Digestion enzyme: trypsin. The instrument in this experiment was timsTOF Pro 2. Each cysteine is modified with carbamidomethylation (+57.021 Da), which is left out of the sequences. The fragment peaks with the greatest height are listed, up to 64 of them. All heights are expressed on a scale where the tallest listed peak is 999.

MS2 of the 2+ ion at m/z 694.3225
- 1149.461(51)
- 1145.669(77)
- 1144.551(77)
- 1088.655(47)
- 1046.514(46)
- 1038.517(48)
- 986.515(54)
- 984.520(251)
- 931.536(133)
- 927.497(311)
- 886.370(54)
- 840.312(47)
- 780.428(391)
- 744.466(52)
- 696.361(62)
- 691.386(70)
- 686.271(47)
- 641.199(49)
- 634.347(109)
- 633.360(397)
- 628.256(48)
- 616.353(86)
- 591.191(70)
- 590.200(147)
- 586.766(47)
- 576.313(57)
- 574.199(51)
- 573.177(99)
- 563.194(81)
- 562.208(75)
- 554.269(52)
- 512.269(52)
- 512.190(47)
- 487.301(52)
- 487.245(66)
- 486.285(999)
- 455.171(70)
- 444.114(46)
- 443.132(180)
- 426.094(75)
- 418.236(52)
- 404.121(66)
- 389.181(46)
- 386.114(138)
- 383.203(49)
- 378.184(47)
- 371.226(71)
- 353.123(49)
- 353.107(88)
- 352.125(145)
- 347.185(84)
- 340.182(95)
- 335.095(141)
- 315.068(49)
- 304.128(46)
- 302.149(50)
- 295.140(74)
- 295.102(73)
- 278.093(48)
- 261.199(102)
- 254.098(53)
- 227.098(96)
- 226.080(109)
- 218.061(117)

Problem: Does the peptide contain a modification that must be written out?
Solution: No, none.

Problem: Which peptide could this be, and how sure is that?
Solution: ENCGFFFPEIK [high, 99%]

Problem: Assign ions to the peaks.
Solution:
486.285 → y4
633.360 → y5
780.428 → y6
927.497 → y7
984.520 → y8
443.132 → b4-H2O
590.200 → b5-H2O
386.114 → b3-H2O
218.061 → internal CG
226.080 → b2-H2O
1144.551 → y9
371.226 → y3-H2O
591.191 → b5-NH3
404.121 → b3
444.114 → b4-NH3

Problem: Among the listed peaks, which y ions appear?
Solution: y4, y5, y6, y7, y8 and y9.